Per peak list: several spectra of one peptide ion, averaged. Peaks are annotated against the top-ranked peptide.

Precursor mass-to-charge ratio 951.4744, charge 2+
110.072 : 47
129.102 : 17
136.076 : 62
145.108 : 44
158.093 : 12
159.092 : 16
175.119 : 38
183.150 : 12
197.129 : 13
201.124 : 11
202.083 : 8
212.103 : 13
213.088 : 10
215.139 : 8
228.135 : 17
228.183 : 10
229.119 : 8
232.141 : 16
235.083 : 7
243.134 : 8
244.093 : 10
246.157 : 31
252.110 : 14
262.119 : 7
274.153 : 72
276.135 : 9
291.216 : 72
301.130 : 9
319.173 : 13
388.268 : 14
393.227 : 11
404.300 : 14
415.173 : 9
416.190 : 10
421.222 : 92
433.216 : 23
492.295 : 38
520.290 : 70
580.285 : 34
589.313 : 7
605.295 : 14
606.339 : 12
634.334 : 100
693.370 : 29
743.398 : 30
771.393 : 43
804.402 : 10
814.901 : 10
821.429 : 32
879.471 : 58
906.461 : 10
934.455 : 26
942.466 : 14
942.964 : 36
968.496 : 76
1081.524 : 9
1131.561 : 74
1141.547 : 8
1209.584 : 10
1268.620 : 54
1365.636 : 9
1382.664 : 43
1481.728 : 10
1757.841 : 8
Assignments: 175.119: y1 +R, 232.141: y2 +G, 319.173: y3 +S, 433.216: y4 +N, 580.285: y5 +F, 693.370: y6 +L, 821.429: y7 +Q, 968.496: y8 +F, 1131.561: y9 +Y, 1268.620: y10 +H, 1382.664: y11 +N, 1481.728: y12 +V, 814.901: y13^2 +F, 274.153: b1 +[+144.1021]-E, 421.222: b2 +F, 520.290: b3 +V, 634.334: b4 +N, 771.393: b5 +H, 934.455: b6 +Y, 1081.524: b7 +F, 1209.584: b8 +Q, 605.295: b8^2, 158.093: y1-NH3, 416.190: y4-NH3, 804.402: y7-NH3, 1365.636: y11-NH3, 246.157: a1, 393.227: a2, 492.295: a3, 606.339: a4, 743.398: a5, 906.461: a6, 942.466: prec-H2O^2, 942.964: prec-NH3^2, 202.083: NS internal, 252.110: NH internal, 262.119: FN internal, 276.135: FQ internal, 301.130: HY internal, 415.173: NHY internal, 110.072: immonium H, 136.076: immonium Y, 145.108: tag ion
First choice: [+144.1021]-EFVNHYFQLFNSGR (prob. 0.99)
Mods: an iTRAQ 4-plex tag on the N-terminus | Calculated monoisotopic mass: 1900.9342 Da | Bond coverage: 13 of 13 | Order not shown by the fragments: none

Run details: Organism: Plasmodium falciparum. Ion dissociation was performed by HCD.